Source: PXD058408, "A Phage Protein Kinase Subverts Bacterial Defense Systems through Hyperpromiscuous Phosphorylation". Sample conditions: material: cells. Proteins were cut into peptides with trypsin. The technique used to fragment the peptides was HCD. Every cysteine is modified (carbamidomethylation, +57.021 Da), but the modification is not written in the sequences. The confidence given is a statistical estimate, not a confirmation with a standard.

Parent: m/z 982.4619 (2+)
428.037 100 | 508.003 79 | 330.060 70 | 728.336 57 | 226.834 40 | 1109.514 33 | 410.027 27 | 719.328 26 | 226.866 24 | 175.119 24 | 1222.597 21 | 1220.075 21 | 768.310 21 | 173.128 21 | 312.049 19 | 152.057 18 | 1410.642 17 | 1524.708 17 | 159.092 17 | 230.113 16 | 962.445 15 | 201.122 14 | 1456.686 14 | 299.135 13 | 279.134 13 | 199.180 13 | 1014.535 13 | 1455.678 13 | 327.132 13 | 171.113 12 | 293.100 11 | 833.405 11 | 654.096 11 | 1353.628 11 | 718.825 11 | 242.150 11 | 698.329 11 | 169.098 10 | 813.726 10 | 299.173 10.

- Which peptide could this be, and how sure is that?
  YYLNGMLFETEGEELR
Estimated confidence: very strong, 99%

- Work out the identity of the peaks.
  - 175.119: y1
- 833.405: y7
- 962.445: y8
- 1109.514: y9
- 1222.597: y10
- 1353.628: y11
- 1410.642: y12
- 1524.708: y13
- 327.132: b2
- 299.135: a2

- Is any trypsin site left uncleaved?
  Missed sites: 0.